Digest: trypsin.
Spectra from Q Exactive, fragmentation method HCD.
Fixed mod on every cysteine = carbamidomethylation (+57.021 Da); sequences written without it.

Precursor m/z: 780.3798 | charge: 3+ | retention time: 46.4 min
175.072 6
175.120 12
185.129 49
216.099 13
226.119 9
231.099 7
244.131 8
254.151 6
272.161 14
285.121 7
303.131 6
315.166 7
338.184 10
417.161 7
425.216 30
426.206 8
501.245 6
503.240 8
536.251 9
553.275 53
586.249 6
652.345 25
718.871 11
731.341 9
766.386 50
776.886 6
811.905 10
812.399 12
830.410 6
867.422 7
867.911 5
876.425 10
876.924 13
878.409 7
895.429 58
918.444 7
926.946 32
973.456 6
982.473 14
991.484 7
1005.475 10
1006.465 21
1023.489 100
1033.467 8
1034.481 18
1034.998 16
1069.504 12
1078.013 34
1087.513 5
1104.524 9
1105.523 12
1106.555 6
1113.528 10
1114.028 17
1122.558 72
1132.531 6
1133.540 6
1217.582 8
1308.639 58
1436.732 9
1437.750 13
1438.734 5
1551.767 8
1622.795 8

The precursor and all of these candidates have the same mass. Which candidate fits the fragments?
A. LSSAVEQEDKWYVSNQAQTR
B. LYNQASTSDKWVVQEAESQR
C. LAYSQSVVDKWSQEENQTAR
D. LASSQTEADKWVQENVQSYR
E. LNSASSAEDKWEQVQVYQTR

Answer: D

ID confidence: 0.99
Fragment matches: y1 (175.120), y2 (338.184), y3 (425.216), y4 (553.275), y5 (652.345), y6 (766.386), y7 (895.429), y8 (1023.489), y9 (1122.558), y10 (1308.639), y11 (1436.732), y11^2 (718.871), y12 (1551.767), y13 (1622.795), y13^2 (811.905), y14^2 (876.425), y15^2 (926.946), y18^2 (1078.013), y19^2 (1113.528), b2 (185.129), b3 (272.161), b11 (1217.582), y4-NH3 (536.251), y7-NH3 (878.409), y8-H2O (1005.475), y8-NH3 (1006.465), y8-H2O^2 (503.240), y9-NH3 (1105.523), y14-H2O^2 (867.422), y14-NH3^2 (867.911), y16-NH3^2 (982.473), y18-NH3^2 (1069.504), b3-H2O (254.151), int. SS (175.072), int. SQ (216.099), int. TE (231.099), int. DK (244.131), int. SSQ-H2O (285.121), int. SSQ (303.131), int. ADK (315.166), int. TEAD (417.161), int. ADKW (501.245), y13^2 iso1 (812.399), y14^2 iso1 (876.924), y19^2 iso1 (1114.028)